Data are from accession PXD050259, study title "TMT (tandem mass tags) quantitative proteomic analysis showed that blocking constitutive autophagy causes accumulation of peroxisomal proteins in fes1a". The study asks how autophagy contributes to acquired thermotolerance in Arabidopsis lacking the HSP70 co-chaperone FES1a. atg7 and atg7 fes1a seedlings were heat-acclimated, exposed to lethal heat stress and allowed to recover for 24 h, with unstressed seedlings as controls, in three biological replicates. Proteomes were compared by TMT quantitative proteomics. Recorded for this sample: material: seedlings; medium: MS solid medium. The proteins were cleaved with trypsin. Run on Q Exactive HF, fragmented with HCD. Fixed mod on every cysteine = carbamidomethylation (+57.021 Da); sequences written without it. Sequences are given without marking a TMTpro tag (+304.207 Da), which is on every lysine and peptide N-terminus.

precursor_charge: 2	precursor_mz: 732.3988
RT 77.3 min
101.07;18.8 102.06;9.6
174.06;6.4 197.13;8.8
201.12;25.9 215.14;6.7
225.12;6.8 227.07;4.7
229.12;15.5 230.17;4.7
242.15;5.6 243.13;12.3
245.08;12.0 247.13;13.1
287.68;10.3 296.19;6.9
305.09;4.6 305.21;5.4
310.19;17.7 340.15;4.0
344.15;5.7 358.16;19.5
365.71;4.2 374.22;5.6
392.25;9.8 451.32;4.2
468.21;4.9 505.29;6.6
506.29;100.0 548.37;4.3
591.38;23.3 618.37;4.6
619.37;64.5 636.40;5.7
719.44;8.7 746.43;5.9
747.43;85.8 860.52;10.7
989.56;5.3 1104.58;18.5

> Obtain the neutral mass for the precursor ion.
Applying (m/z − 1.00728) × 2 yields 1462.783 Da.

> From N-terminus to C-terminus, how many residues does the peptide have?
It has 10 residues.

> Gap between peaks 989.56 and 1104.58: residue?
The residue matching the gap of 115.02 is aspartate (D), residue mass 115.03.

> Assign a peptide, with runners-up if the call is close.
SNIQLEDLDI
ID confidence: 0.99

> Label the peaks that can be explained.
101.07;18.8[immonium Q] 102.06;9.6[immonium E]
174.06;6.4[n/a] 197.13;8.8[n/a]
201.12;25.9[n/a] 215.14;6.7[int. LE-CO]
225.12;6.8[int. LE-H2O] 227.07;4.7[int. ED-H2O]
229.12;15.5[y2-H2O] 230.17;4.7[n/a]
242.15;5.6[int. IQ] 243.13;12.3[int. LE]
245.08;12.0[int. ED] 247.13;13.1[y2]
287.68;10.3[n/a] 296.19;6.9[n/a]
305.09;4.6[n/a] 305.21;5.4[whole tag]
310.19;17.7[n/a] 340.15;4.0[int. LED-H2O]
344.15;5.7[int. DLD] 358.16;19.5[int. LED]
365.71;4.2[n/a] 374.22;5.6[n/a]
392.25;9.8[b1] 451.32;4.2[n/a]
468.21;4.9[n/a] 505.29;6.6[n/a]
506.29;100.0[b2] 548.37;4.3[n/a]
591.38;23.3[a3] 618.37;4.6[n/a]
619.37;64.5[b3] 636.40;5.7[n/a]
719.44;8.7[a4] 746.43;5.9[n/a]
747.43;85.8[b4] 860.52;10.7[b5]
989.56;5.3[b6] 1104.58;18.5[b7]

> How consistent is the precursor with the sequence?
A theoretical m/z of 732.3993 puts the error at -0.6 ppm.

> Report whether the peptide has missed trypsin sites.
Zero.